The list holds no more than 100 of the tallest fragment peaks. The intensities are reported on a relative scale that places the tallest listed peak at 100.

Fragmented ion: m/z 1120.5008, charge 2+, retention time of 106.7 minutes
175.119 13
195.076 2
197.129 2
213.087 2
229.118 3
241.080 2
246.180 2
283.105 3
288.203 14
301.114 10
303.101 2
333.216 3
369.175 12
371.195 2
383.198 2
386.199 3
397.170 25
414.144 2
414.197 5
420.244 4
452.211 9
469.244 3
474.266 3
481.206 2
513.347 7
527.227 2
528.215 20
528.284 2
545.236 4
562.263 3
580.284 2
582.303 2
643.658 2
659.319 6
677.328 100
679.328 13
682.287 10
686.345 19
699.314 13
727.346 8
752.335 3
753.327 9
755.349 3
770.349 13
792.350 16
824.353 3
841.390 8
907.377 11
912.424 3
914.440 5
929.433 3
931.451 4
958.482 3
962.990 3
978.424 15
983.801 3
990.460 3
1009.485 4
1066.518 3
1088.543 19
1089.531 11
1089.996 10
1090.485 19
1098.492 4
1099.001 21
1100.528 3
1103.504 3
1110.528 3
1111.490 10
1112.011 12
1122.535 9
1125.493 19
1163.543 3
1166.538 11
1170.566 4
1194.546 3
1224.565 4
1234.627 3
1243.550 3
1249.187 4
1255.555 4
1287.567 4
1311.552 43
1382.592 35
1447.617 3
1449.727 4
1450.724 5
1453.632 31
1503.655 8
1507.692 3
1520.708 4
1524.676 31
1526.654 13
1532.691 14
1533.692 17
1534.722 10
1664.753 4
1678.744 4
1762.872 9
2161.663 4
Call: QGDLMK[Carbamyl]AAAGEFADDPC[Carbamidomethyl]SSVK
P(correct): 0.99
Calculated mass: 2238.9885 Da
Mass error: -0.7 ppm
Intensity explained: 51%
Cleavages seen: 16 of 20
From protein: Catenin alpha-1 (CTNNA1, P35221)
Location: 100-120
Organism: Homo sapiens
Observed mass: 2238.987 Da
Order taken from the database: Q1-D3, G10-E11, V20-K21
Labelled peaks:
- 677.33: y6
- 1311.55: y12
- 1382.59: y13
- 1524.68: y15
- 1453.63: y14
- 397.17: b4-NH3
- 528.22: b5-NH3
- 1125.49: y10
- 792.35: y7
- 978.42: y9
- 699.31: b6-NH3
- 770.35: b7-NH3
- 907.38: y8
- 301.11: b3
- 1111.49: precursor-H2O 2+
- 841.39: b8-NH3
- 659.32: y6-H2O
- 414.20: b4
- 420.24: y4
- 1678.74: y16-NH3
- 545.24: b5
- 1098.49: b11-NH3
- 229.12: int DL
- 929.43: b9
- 333.22: y3
- 912.42: b9-NH3
- 283.11: b3-H2O
- 562.26: y5-H2O
- 527.23: b5-H2O
- 213.09: int DP
- 580.28: y5
- 246.18: y2

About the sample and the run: The sample comes from Homo sapiens. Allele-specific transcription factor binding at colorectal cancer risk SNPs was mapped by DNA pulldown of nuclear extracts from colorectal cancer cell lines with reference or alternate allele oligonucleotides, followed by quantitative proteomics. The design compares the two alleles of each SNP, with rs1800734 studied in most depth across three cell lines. Recorded for this sample: strain: LoVo. Digestion was done with trypsin. Peptides were fragmented with HCD.